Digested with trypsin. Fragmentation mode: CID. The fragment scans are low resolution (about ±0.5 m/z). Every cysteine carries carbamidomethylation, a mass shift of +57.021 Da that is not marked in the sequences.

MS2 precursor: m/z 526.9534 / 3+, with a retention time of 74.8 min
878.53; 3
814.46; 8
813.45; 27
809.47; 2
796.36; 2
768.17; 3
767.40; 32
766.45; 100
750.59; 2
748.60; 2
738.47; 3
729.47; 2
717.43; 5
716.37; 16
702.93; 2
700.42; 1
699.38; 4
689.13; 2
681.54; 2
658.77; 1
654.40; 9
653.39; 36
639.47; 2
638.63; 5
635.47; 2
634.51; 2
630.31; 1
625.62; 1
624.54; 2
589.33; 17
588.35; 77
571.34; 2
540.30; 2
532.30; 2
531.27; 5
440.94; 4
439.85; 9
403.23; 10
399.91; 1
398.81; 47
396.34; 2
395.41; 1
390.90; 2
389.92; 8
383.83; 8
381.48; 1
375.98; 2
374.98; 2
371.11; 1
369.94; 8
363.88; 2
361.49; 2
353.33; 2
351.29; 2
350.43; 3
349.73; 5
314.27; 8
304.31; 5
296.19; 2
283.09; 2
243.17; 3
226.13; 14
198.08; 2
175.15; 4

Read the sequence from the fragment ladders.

Precursor (3+) at m/z 526.9534: neutral mass 1577.838 Da.

The y series goes from the C-terminus, and its starting value is water plus a proton (19.018):
y1 175.15: +156.13 = R
y2 304.31: +129.16 = E
y3 403.23: +98.92 = V
y4 531.27: +128.04 = K/Q
y5 588.35: +57.08 = G
y6 716.37: +128.02 = K/Q
y7 813.45: +97.08 = P
Delta (MH+ - last y): 765.40 = an open gap

b ions read from the N-terminal end; the starting point is a proton (1.007):
b? 540.30: +539.29 = an open gap
b? 653.39: +113.09 = L/I
b? 766.45: +113.06 = L/I

These steps get as far as <539.29>LLP(K/Q)G(K/Q)VER, leaving the gaps open. Leu and Ile weigh the same, so both are written L.

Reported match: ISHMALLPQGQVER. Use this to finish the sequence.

539.29 Da is ISHMA, whose residues add up to 539.253.
The peptide's calculated mass is 1577.835 Da.

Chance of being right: 0.99
Fragment matches:
mz,ion
766.45,b7
588.35,y5
653.39,b6
767.40,b7 13C
813.45,y7
589.33,y5 13C
716.37,y6
226.13,b4-H2O++
403.23,y3
654.40,b6 13C
814.46,y7 13C
383.83,b7++
717.43,y6 13C
531.27,y4
304.31,y2
638.63,b12++
175.15,y1
699.38,y6-NH3
540.30,b5
532.30,y4 13C
700.42,y6-NH3 13C